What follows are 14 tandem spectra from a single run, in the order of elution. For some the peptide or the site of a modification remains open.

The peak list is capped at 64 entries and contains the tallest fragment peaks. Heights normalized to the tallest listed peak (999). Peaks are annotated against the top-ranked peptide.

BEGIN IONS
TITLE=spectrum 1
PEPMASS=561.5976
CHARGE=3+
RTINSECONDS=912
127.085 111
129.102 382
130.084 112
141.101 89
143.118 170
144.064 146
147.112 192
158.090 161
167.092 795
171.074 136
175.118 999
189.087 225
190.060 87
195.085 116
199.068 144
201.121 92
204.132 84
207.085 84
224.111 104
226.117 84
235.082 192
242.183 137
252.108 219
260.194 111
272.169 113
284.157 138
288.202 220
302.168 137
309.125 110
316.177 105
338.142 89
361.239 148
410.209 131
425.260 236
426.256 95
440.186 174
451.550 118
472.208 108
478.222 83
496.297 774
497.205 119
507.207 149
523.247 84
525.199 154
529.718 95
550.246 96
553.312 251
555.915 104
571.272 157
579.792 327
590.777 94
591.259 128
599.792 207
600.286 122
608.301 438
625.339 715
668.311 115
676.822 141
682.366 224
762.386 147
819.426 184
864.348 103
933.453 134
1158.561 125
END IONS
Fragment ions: 175.118 = y1+ +R; 288.202 = y2+ +L; 425.260 = y3+ +H; 496.297 = y4+ +A; 625.339 = y5+ +E; 819.426 = y6+ +H[Carbamidomethyl]; 410.209 = y6++; 933.453 = y7+ +N; 1158.561 = y9+ +PQ; 579.792 = y9++; 608.301 = y10++ +G; 676.822 = y11++ +H; 525.199 = b5+; 864.348 = b8+ +PQN; 529.718 = b9++ +H[Carbamidomethyl]; 158.090 = y1-NH3+; 571.272 = y9-NH3++; 599.792 = y10-NH3++; 668.311 = y11-NH3++; 199.068 = b2-H2O+; 189.087 = a2+; 497.205 = a5+; 555.915 = parent-NH3+++; 167.092 = HG-CO internal; 195.085 = HG internal; 224.111 = NH-CO internal; 226.117 = PQ internal; 252.108 = NH internal; 338.142 = EAH internal
Call: DTNHGPQNH[Carbamidomethyl]EAHLR - fair, 75%

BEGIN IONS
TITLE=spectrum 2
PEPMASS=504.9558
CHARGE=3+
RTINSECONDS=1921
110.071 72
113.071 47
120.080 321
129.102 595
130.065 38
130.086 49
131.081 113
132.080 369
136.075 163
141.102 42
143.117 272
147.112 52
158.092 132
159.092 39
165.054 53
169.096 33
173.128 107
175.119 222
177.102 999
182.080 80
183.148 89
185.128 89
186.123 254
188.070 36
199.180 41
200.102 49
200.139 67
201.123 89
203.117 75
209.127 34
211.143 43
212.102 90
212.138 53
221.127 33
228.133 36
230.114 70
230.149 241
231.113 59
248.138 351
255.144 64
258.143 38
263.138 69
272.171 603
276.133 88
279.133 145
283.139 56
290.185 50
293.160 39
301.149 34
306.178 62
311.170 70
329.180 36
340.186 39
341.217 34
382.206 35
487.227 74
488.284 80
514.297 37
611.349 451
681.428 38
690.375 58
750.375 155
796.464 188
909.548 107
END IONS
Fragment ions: 175.119 = y1+ +R; 272.171 = y2+ +P; 514.297 = y4+ +IE; 611.349 = y5+ +P; 306.178 = y5++; 796.464 = y7+ +GK; 909.548 = y8+ +I; 276.133 = b2+ +[Carbamidomethyl]-FA; 158.092 = y1-NH3+; 255.144 = y2-NH3+; 487.227 = b4-H2O+; 177.102 = a1+; 248.138 = a2+; 173.128 = TV-CO internal; 183.148 = PI-CO internal; 186.123 = GK internal; 200.102 = AQ internal; 201.123 = TV internal; 211.143 = PI internal; 212.102 = QT-H2O internal; 230.114 = QT internal; 283.139 = AQT-H2O internal; 301.149 = AQT internal; 311.170 = QTV-H2O internal; 329.180 = QTV internal; 340.186 = PIE internal; 120.080 = imm(F)
Call: [Carbamidomethyl]-FAQTVIGKPIEPR - fair, 70%

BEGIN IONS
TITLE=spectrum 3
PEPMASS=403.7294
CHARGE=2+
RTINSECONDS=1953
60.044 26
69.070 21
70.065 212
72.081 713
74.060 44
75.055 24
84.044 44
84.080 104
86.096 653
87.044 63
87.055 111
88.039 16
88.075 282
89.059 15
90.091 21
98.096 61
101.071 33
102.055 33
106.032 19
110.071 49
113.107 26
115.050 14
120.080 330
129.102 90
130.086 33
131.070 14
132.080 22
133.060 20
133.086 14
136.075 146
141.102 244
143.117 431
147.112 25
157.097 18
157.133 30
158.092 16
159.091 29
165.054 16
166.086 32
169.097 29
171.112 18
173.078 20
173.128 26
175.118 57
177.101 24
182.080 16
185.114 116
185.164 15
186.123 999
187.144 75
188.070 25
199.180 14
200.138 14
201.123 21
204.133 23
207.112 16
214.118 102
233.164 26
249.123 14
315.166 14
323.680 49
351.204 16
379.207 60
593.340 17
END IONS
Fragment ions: no assignments
Call: not identified

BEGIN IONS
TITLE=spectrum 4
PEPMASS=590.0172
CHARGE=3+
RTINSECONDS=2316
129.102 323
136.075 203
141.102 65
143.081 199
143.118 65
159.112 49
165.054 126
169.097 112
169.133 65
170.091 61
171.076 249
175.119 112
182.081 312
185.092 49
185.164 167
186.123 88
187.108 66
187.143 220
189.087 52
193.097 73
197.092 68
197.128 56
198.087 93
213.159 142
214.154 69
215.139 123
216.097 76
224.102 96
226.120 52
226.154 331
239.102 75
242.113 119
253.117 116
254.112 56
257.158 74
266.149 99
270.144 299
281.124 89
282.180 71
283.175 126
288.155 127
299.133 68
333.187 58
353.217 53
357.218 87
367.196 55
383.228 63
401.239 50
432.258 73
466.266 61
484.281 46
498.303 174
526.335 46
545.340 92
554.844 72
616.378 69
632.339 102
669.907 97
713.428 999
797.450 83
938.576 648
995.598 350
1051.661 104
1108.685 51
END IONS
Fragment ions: 175.119 = y1+ +R; 333.187 = y3+ +AS; 432.258 = y4+ +V; 545.340 = y5+ +L; 616.378 = y6+ +A; 713.428 = y7+ +P; 357.218 = y7++; 938.576 = y9+ +PK; 1051.661 = y10+ +L; 526.335 = y10++; 669.907 = y13++ +TSV; 216.097 = b2+ +[Carbamidomethyl]-GT; 198.087 = b2-H2O+; 299.133 = b3-H2O+; 270.144 = TSV-H2O internal; 282.180 = PAL internal; 288.155 = TSV internal; 401.239 = ITSV internal
Call: [Carbamidomethyl]-GTTITSVLPKPALVASR - fair, 75%

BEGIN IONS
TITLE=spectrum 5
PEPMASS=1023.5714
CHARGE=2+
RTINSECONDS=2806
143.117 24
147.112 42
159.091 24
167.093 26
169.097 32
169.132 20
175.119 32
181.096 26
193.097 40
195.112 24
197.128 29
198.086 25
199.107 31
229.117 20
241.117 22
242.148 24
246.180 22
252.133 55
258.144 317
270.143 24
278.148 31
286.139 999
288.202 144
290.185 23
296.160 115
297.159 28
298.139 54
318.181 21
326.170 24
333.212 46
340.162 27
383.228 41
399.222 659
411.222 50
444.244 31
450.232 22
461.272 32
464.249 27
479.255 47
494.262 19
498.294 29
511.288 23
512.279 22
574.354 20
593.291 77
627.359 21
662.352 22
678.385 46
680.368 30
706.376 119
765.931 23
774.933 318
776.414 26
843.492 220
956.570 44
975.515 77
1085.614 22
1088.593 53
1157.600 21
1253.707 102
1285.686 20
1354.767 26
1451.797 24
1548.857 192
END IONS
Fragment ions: 147.112 = y1+ +K; 246.180 = y2+ +V; 333.212 = y3+ +S; 461.272 = y4+ +Q; 574.354 = y5+ +I; 843.492 = y8+ +PTA; 956.570 = y9+ +I; 1085.614 = y10+ +E; 1253.707 = y12+ +PA; 627.359 = y12++; 1451.797 = y14+ +PT; 1548.857 = y15+ +P; 774.933 = y15++; 286.139 = b2+ +[Carbamidomethyl]-VE; 399.222 = b3+ +L; 498.294 = b4+ +V; 444.244 = y4-NH3+; 765.931 = y15-H2O++; 258.144 = a2+; 169.097 = PA internal; 169.132 = VP-CO internal; 181.096 = PT-H2O internal; 195.112 = PP internal; 197.128 = VP internal; 199.107 = PT internal; 242.148 = IQ internal; 252.133 = TPA-H2O internal; 270.143 = TPA internal; 278.148 = PPT-H2O internal; 296.160 = PPT internal; 298.139 = PAE internal; 383.228 = IPTA internal; 411.222 = PAEI internal; 464.249 = PPTPA internal; 511.288 = PTAIQ internal; 593.291 = PPTPAE internal
Call: [Carbamidomethyl]-VELVPPTPAEIPTAIQSVK - tentative, 40%

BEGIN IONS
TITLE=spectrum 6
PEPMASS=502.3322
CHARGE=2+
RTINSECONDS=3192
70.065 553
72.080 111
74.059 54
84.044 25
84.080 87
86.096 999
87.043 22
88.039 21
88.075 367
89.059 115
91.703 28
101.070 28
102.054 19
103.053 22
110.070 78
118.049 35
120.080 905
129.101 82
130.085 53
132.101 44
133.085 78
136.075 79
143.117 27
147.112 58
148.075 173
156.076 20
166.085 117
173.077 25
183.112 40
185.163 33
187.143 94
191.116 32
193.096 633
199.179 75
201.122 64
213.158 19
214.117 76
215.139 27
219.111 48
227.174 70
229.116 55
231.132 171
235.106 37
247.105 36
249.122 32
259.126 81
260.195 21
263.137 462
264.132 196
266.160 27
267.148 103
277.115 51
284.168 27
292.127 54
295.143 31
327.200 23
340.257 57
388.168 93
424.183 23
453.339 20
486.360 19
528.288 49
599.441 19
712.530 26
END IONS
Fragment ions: 147.112 = y1+ +K; 260.195 = y2+ +L; 486.360 = y4+ +LL; 599.441 = y5+ +L; 712.530 = y6+ +L; 292.127 = b2+ +[Carbamidomethyl]-YA; 129.101 = y1-H2O+; 130.085 = y1-NH3+; 193.096 = a1+; 264.132 = a2+; 340.257 = LLL internal; 453.339 = LLLL internal; 84.080 = imm(K-NH3); 86.096 = imm(L/I); 136.075 = imm(Y)
Call: [Carbamidomethyl]-YALLLLLK - tentative, 60%; else [Carbamidomethyl]-YAILLLLK - speculative, 10%
The I/L forms fit the peaks equally well.

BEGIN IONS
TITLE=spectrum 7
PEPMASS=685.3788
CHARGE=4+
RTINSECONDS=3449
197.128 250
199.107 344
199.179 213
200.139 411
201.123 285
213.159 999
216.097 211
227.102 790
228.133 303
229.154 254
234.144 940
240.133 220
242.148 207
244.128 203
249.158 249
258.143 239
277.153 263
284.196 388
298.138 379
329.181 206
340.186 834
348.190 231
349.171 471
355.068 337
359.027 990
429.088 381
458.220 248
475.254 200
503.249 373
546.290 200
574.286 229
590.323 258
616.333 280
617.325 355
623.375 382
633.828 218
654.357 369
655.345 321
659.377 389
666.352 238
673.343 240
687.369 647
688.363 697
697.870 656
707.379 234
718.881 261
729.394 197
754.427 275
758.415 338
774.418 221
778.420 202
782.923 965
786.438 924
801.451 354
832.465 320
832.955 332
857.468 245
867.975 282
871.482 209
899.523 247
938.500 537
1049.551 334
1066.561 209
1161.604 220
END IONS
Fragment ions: 234.144 = y2+ +SK; 349.171 = y3+ +D; 213.159 = b2+ +IV; 284.196 = b3+ +A; 623.375 = b6+ +PEL; 786.438 = b7+ +Y; 899.523 = b8+ +I; 633.828 = y11-H2O++; 1049.551 = y20-H2O++; 216.097 = SGA internal; 228.133 = AVG internal; 240.133 = GIS-H2O internal; 242.148 = GAI internal; 258.143 = GIS internal; 298.138 = APE internal; 329.181 = ISGA internal; 340.186 = PEL internal; 348.190 = YIA internal; 503.249 = PELY internal; 616.333 = PELYI internal; 687.369 = PELYIA internal
Call: IVAPELYIAVGISGAIQH[Carbamidomethyl]LAGMKDSK - speculative, 25%

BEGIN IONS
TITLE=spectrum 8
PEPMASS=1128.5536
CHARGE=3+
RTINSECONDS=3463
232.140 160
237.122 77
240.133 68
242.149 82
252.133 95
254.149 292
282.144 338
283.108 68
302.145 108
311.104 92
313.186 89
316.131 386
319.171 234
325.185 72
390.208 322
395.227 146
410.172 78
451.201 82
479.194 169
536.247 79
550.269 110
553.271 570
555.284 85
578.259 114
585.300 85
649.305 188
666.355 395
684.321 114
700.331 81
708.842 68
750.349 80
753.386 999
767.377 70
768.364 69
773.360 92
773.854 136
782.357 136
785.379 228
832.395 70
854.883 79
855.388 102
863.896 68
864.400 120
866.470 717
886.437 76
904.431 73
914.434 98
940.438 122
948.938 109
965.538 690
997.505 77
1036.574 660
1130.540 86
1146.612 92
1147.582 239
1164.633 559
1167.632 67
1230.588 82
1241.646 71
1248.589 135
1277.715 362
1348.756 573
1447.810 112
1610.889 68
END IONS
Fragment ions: no assignments
Call: unknown

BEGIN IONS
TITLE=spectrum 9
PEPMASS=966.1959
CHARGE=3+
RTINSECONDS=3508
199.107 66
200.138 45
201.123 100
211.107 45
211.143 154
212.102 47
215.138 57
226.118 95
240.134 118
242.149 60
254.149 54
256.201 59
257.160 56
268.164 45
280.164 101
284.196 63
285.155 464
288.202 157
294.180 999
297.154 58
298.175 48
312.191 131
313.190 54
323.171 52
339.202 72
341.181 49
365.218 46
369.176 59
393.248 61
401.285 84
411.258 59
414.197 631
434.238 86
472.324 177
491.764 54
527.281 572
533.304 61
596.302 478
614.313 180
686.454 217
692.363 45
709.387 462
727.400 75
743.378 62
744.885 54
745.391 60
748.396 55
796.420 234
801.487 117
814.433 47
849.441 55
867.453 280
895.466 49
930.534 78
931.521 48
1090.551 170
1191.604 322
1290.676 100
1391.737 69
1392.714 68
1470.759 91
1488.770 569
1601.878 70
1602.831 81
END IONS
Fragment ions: 288.202 = y2+ +LR; 401.285 = y3+ +I; 472.324 = y4+ +A; 686.454 = y6+ +TI; 801.487 = y7+ +D; 930.534 = y8+ +E; 1090.551 = y9+ +C[Carbamidomethyl]; 1191.604 = y10+ +T; 596.302 = y10++; 1290.676 = y11+ +V; 1391.737 = y12+ +T; 1488.770 = y13+ +P; 744.885 = y13++; 1601.878 = y14+ +L; 285.155 = b2+ +[Carbamidomethyl]-VQ; 414.197 = b3+ +E; 527.281 = b4+ +L; 614.313 = b5+ +S; 727.400 = b6+ +L; 814.433 = b7+ +S; 1470.759 = y13-H2O+; 709.387 = b6-H2O+; 796.420 = b7-H2O+; 867.453 = b8-H2O+; 257.160 = a2+; 199.107 = PT internal; 201.123 = LS internal; 211.143 = PL internal; 215.138 = LT internal; 280.164 = PTV-H2O internal; 294.180 = PLT-H2O internal; 298.175 = PTV internal; 312.191 = PLT internal; 411.258 = PLTV internal; 745.391 = y13++ 13C
Call: [Carbamidomethyl]-VQELSLSAPLTVLPTVTC[Carbamidomethyl]EDTIAILR - fair, 75%

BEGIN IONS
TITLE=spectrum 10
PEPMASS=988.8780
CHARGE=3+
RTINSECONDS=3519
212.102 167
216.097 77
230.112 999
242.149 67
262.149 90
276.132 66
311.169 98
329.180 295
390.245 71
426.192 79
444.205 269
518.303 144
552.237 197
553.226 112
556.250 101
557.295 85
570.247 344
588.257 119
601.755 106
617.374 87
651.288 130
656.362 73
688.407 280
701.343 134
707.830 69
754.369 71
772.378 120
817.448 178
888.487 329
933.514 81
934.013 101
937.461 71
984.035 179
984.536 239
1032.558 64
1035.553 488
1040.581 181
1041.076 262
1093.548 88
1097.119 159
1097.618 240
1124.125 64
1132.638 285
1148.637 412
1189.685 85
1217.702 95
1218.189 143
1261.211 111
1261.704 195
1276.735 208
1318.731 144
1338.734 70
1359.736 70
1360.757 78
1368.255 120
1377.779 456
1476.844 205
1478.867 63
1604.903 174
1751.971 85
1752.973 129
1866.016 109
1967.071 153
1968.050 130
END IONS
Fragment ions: 262.149 = y2+ +SR; 390.245 = y3+ +K; 518.303 = y4+ +Q; 617.374 = y5+ +V; 688.407 = y6+ +A; 817.448 = y7+ +E; 888.487 = y8+ +A; 1035.553 = y9+ +F; 1148.637 = y10+ +L; 1276.735 = y11+ +K; 1377.779 = y12+ +T; 1476.844 = y13+ +V; 1604.903 = y14+ +Q; 1751.971 = y15+ +F; 1866.016 = y16+ +N; 933.514 = y16++; 1967.071 = y17+ +T; 984.035 = y17++; 1040.581 = y18++ +L; 1097.119 = y19++ +L; 1132.638 = y20++ +A; 1217.702 = y22++ +GI; 1261.211 = y23++ +S; 1318.731 = y24++ +D; 1368.255 = y25++ +V; 230.112 = b2+ +[Carbamidomethyl]-TA; 329.180 = b3+ +V; 444.205 = b4+ +D; 588.257 = b6+ +SG; 701.343 = b7+ +I; 772.378 = b8+ +A; 1360.757 = y12-NH3+; 1124.125 = y20-NH3++; 1359.736 = y25-NH3++; 212.102 = b2-H2O+; 311.169 = b3-H2O+; 426.192 = b4-H2O+; 570.247 = b6-H2O+; 754.369 = b8-H2O+; 216.097 = TN internal; 242.149 = GIA internal; 276.132 = FQ internal; 934.013 = y16++ 13C; 984.536 = y17++ 13C; 1041.076 = y18++ 13C; 1097.618 = y19++ 13C; 1261.704 = y23++ 13C; 1752.973 = y15+ 13C
Call: [Carbamidomethyl]-TAVDSGIALLTNFQVTKLFAEAVQKSR - fair, 75%

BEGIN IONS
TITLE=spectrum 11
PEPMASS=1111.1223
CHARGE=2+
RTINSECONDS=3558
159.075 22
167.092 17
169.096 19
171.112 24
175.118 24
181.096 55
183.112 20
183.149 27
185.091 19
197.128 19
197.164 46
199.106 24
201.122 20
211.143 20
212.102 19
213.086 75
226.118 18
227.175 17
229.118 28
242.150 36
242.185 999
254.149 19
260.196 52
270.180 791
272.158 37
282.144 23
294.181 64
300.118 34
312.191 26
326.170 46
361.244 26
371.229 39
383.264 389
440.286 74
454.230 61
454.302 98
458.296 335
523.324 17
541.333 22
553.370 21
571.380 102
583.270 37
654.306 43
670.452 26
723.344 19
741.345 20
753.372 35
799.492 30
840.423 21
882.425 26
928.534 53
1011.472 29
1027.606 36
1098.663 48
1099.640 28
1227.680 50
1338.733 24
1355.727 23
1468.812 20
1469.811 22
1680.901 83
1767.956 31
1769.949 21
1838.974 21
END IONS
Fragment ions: 260.196 = y2+ +LK; 361.244 = y3+ +T; 458.296 = y4+ +P; 571.380 = y5+ +L; 670.452 = y6+ +V; 799.492 = y7+ +E; 928.534 = y8+ +E; 1027.606 = y9+ +V; 1227.680 = y11+ +EA; 1355.727 = y12+ +Q; 1468.812 = y13+ +L; 1680.901 = y15+ +PD; 1838.974 = y17+ +AS; 270.180 = b2+ +[Carbamidomethyl]-VL; 383.264 = b3+ +L; 454.302 = b4+ +A; 541.333 = b5+ +S; 440.286 = y4-H2O+; 553.370 = y5-H2O+; 523.324 = b5-H2O+; 242.185 = a2+; 159.075 = AS internal; 171.112 = AV internal; 181.096 = PT-H2O internal; 183.149 = LP-CO internal; 185.091 = SP internal; 199.106 = PT internal; 201.122 = DL-CO internal; 211.143 = LP internal; 213.086 = PD internal; 227.175 = LL internal; 229.118 = DL internal; 242.150 = LQ internal; 254.149 = LAS-H2O internal; 272.158 = LAS internal; 294.181 = LPT-H2O internal; 300.118 = SPD internal; 312.191 = LPT internal; 326.170 = PDL internal; 454.230 = PDLQ internal; 583.270 = PDLQE internal; 654.306 = PDLQEA internal; 1469.811 = y13+ 13C
Call: [Carbamidomethyl]-VLLASPDLQEAVEEVLPTLK - fair, 75%

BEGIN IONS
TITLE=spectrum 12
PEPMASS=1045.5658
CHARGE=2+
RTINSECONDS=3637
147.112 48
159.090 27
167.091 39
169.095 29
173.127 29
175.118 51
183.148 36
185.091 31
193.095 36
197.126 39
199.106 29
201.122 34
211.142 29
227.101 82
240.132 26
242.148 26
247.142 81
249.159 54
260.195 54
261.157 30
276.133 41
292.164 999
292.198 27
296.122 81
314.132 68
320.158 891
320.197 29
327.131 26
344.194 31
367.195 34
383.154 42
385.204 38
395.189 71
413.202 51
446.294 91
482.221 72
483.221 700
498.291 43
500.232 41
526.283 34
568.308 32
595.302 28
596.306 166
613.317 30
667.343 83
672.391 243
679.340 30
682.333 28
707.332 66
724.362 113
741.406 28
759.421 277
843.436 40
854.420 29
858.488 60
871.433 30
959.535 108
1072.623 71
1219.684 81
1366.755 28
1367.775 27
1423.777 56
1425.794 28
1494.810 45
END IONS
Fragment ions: 147.112 = y1+ +K; 260.195 = y2+ +L; 446.294 = y4+ +SV; 672.391 = y6+ +PE; 759.421 = y7+ +S; 858.488 = y8+ +V; 959.535 = y9+ +T; 1072.623 = y10+ +L; 1219.684 = y11+ +F; 1366.755 = y12+ +F; 1423.777 = y13+ +G; 1494.810 = y14+ +A; 320.158 = b2+ +[Carbamidomethyl]-VY; 483.221 = b3+ +Y; 596.306 = b4+ +I; 667.343 = b5+ +A; 724.362 = b6+ +G; 871.433 = b7+ +F; 741.406 = y7-H2O+; 292.164 = a2+; 568.308 = a4+; 843.436 = a7+; 173.127 = TV-CO internal; 185.091 = SP internal; 199.106 = PE-CO internal; 201.122 = TV internal; 227.101 = PE internal; 242.148 = IAG internal; 261.157 = FL internal; 276.133 = AGF internal; 296.122 = SPE-H2O internal; 314.132 = SPE internal; 327.131 = YY internal; 385.204 = TVSP internal; 413.202 = VSPE internal; 526.283 = PESVL internal
Call: [Carbamidomethyl]-VYYIAGFFLTVSPESVLK - fair, 75%

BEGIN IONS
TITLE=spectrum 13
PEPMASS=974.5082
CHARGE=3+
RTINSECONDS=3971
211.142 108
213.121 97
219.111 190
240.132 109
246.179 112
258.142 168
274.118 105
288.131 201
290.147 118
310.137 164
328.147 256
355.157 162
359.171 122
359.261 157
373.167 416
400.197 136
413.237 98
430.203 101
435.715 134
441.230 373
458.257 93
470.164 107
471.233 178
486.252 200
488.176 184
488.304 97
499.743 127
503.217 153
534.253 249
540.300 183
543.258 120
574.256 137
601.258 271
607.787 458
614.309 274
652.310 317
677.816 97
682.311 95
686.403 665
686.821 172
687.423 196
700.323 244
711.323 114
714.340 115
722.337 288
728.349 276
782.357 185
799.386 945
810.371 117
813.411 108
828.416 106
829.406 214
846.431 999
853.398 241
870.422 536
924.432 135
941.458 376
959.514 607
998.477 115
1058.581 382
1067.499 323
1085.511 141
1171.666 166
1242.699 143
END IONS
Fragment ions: 246.179 = y2+ +VK; 359.261 = y3+ +L; 488.304 = y4+ +E; 686.403 = y6+ +PT; 846.431 = y7+ +C[Carbamidomethyl]; 959.514 = y8+ +L; 1058.581 = y9+ +V; 1171.666 = y10+ +L; 1242.699 = y11+ +A; 258.142 = b2+ +[Carbamidomethyl]-LS; 373.167 = b3+ +D; 486.252 = b4+ +L; 614.309 = b5+ +Q; 728.349 = b6+ +N; 799.386 = b7+ +A; 870.422 = b8+ +A; 941.458 = b9+ +A; 998.477 = b10+ +G; 1085.511 = b11+ +S; 828.416 = y7-H2O+; 829.406 = y7-NH3+; 240.132 = b2-H2O+; 355.157 = b3-H2O+; 711.323 = b6-NH3+; 782.357 = b7-NH3+; 853.398 = b8-NH3+; 924.432 = b9-NH3+; 1067.499 = b11-H2O+; 458.257 = a4+; 219.111 = FA internal; 274.118 = LC[Carbamidomethyl] internal; 290.147 = AFA internal; 310.137 = PTE-H2O internal; 328.147 = PTE internal; 441.230 = PTEL internal; 488.176 = C[Carbamidomethyl]PTE internal; 540.300 = PTELV internal
Call: [Carbamidomethyl]-LSDLQNAAAGSFASAFAALVLC[Carbamidomethyl]PTELVK - fair, 70%

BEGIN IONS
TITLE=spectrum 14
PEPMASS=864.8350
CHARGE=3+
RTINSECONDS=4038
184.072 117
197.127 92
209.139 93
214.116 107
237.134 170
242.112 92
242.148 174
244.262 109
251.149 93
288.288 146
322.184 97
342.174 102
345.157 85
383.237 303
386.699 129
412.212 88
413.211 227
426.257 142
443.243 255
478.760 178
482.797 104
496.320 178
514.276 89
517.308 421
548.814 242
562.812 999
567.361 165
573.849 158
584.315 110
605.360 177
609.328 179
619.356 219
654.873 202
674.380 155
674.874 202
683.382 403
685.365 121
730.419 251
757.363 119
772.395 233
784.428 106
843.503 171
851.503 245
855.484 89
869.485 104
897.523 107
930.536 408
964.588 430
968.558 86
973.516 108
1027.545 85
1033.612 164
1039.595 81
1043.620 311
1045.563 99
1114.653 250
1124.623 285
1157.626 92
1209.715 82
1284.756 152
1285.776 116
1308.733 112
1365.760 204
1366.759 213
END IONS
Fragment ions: 383.237 = y3+ +HVK; 496.320 = y4+ +L; 567.361 = y5+ +A; 730.419 = y6+ +Y; 843.503 = y7+ +L; 930.536 = y8+ +S; 1043.620 = y9+ +L; 1114.653 = y10+ +A; 1284.756 = y12+ +GL; 242.112 = b2+ +[Carbamidomethyl]-SP; 412.212 = b4+ +GL; 851.503 = b8+; 426.257 = b8++; 964.588 = b9+ +L; 482.797 = b9++; 1124.623 = b10+ +C[Carbamidomethyl]; 562.812 = b10++; 619.356 = b11++ +L; 1308.733 = b12+ +A; 654.873 = b12++; 1365.760 = b13+ +G; 683.382 = b13++; 674.380 = b13-H2O++; 674.874 = b13-NH3++; 214.116 = a2+; 209.139 = HV-CO internal; 237.134 = HV internal; 242.148 = LAG internal; 251.149 = LH internal; 322.184 = ALH internal; 345.157 = ALC[Carbamidomethyl] internal; 1366.759 = b13+ 13C
Call: [Carbamidomethyl]-SPGLVRLALC[Carbamidomethyl]LAGLALSLYALHVK - speculative, 35%

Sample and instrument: Runs compare knockout and wild-type samples across two acquisition batches. The later batch pairs liver and lung samples from individual knockout and wild-type animals; the earlier batch splits samples into H and L groups. Experimental condition: genotype: wild type. Proteins were digested with trypsin. Peptide fragmentation: HCD.